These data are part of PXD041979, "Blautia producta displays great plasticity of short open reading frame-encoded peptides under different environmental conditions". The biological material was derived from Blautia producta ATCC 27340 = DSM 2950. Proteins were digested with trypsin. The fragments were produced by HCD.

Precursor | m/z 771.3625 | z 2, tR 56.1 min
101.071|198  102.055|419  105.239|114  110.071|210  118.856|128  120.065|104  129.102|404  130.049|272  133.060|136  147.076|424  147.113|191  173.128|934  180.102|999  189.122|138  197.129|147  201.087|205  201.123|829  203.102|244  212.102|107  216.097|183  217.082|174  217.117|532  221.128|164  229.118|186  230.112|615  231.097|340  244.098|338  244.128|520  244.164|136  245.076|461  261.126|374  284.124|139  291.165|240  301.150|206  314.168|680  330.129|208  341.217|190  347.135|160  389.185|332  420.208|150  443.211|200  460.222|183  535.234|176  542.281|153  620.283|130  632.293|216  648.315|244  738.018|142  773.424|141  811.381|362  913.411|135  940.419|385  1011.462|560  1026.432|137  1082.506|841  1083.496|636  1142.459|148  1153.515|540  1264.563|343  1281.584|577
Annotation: 101.07 is imm. Q, 102.06 is imm. E, 129.10 is y1-H2O+, 147.11 is y1+, 197.13 is b2-CH4SO+, 261.13 is b2+, 291.17 is y3+, 347.14 is internal M[Oxidation]QA, 389.19 is b3+, 420.21 is y4+, 460.22 is b4+, 535.23 is y5+, 632.29 is y12-H2O++, 648.32 is y6+, 811.38 is y7+, 940.42 is y8+, 1011.46 is y9+, 1082.51 is y10+, 1264.56 is y12-NH3+, 1281.58 is y12+
Candidate: LM[Oxidation]QAAAEYLDESGK (confidence 0.99)
Chemical formula: C65H104N16O25S; Calculated monoisotopic mass: 1540.7079 Da; Matched intensity: 35%; Bonds covered: 11 of 13; Residues whose order the peaks leave open: L1-M2, S12-G13